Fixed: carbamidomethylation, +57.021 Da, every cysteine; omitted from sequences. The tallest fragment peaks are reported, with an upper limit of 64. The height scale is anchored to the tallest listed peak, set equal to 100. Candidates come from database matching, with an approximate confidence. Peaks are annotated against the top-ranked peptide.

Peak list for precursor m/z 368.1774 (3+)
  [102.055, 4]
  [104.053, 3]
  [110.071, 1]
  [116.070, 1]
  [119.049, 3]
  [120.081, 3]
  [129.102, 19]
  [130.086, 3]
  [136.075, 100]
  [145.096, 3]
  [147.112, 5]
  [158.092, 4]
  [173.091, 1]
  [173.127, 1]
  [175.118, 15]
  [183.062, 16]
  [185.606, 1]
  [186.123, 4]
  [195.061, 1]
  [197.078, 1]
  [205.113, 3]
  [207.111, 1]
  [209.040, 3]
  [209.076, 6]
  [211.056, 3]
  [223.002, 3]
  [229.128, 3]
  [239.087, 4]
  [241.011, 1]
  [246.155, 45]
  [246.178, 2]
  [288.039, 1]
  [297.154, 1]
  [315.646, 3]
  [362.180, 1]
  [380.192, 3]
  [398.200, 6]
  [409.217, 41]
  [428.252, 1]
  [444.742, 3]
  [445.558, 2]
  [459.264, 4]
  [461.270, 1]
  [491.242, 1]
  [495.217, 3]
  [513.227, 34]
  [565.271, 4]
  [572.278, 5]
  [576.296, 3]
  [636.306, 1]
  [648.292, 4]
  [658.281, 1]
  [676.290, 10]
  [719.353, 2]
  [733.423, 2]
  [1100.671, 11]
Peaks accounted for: y1 +R = 175.118, y2 +A = 246.155, y3 +Y = 409.217, y3²⁺ = 205.113, y4 +Y = 572.278, y1-NH3 = 158.092, y2-NH3 = 229.128, b3-H2O = 297.154, b4-H2O = 398.200, b5-H2O = 513.227, b6-H2O = 676.290, a1 = 102.055, GK internal = 186.123, imm. Y = 136.075
Top hit: EGKTDYYAR
Assignment confidence: 99%
PTMs: none
Chemical formula: C48H71N13O17
Calculated monoisotopic mass: 1101.5091 Da
Precursor mass error: +1.2 ppm
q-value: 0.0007
Residues the ladder does not order: E1-D5

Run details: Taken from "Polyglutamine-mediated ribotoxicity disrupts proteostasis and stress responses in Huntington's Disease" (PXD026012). The study covers Homo sapiens and Mus musculus. Recorded for this sample: method: HCD, Orbitrap MS/MS peak list (MaxQuant). Peptides were produced with trypsin as the protease. Where isotope peaks gave a fragment's charge, it was converted to its singly charged m/z.